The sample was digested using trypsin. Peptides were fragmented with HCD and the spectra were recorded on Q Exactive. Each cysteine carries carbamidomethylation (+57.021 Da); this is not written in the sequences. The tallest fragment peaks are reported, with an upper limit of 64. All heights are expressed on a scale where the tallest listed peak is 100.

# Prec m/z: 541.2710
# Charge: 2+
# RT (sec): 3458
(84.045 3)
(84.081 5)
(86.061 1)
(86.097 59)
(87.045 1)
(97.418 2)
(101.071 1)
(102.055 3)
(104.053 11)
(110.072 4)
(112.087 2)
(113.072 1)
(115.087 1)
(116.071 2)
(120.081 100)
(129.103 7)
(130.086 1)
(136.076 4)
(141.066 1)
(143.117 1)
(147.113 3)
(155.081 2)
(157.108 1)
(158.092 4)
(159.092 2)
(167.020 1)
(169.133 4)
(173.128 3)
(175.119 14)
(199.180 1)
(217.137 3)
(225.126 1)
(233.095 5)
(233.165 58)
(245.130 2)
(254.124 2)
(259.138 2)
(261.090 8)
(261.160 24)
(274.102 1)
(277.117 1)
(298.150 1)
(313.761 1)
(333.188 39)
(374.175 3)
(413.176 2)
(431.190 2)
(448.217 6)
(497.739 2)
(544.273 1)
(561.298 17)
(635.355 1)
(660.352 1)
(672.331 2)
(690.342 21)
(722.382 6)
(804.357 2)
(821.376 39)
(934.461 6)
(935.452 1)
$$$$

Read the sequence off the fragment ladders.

Precursor record: m/z 541.2710 | charge 2+ | neutral mass 1080.527 Da.

Here is the y series, read from the C-terminus and starting from water plus a proton (19.018):
y1 175.119: +156.101 = R
y3 333.188: +158.069 = possibly A + S, or G + T
y4 448.217: +115.029 = D
y5 561.298: +113.081 = L/I
y6 690.342: +129.044 = E
y7 821.376: +131.034 = M
y8 934.461: +113.085 = L/I
Between the last y ion and the whole peptide (MH+): 147.07 = F

Result: FLMELD<gap 158.069>R, incomplete where a mass is shown. Mass does not tell L from I, so L stands for either.

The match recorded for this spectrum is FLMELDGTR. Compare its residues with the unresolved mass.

GT weighs 158.069, for the gap of 158.069.
Its calculated mass is 1080.527 Da, and the precursor gives 1080.527.

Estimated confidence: 99%
Fragment ions:
imm. E-18: 84.045
imm. L/I: 86.097
imm. E: 102.055
imm. M: 104.053
imm. R-17: 112.087
imm. F: 120.081
y1-18: 157.108
y1-17: 158.092
y1: 175.119
internal-LM-28: 217.137
internal-ME-28: 233.095
a2: 233.165
internal-LM: 245.130
y2-17: 259.138
internal-ME: 261.090
b2: 261.160
internal-DGT: 274.102
y3: 333.188
internal-LME: 374.175
y4-17: 431.190
y4: 448.217
y5-17: 544.273
y5: 561.298
y6-18: 672.331
y6: 690.342
y7-17: 804.357
y7: 821.376
y8: 934.461